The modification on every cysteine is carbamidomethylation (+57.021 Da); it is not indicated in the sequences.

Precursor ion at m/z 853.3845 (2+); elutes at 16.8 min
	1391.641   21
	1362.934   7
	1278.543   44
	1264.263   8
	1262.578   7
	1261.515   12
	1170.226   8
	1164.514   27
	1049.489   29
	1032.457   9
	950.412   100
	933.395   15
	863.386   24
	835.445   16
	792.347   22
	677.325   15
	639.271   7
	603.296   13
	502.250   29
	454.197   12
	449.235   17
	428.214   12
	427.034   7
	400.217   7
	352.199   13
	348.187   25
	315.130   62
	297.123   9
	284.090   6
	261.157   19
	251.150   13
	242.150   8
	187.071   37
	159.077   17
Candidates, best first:
- GEQLNDVSADNNTSNK (99%)
PTMs: none
Monoisotopic mass: 1704.7551 Da
Matched intensity: 78%
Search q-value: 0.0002
Measured neutral mass: 1704.754 Da
Assignments:
| m/z | ion |
|---|---|
| 159.077 | a2 |
| 187.071 | b2 |
| 242.150 | internal QL |
| 261.157 | y2 |
| 297.123 | b3-18 |
| 315.130 | b3 |
| 348.187 | y3 |
| 400.217 | a4 |
| 428.214 | b4 |
| 449.235 | y4 |
| 639.271 | b6-18 |
| 677.325 | y6 |
| 792.347 | y7 |
| 863.386 | y8 |
| 933.395 | y9-17 |
| 950.412 | y9 |
| 1032.457 | y10-17 |
| 1049.489 | y10 |
| 1164.514 | y11 |
| 1278.543 | y12 |
| 1391.641 | y13 |

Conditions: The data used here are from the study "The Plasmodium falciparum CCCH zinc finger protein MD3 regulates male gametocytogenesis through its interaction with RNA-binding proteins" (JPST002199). Conditions of this sample: organism: Plasmodium falciparum. Enzyme used for proteolysis: trypsin. Spectra were acquired by HCD fragmentation.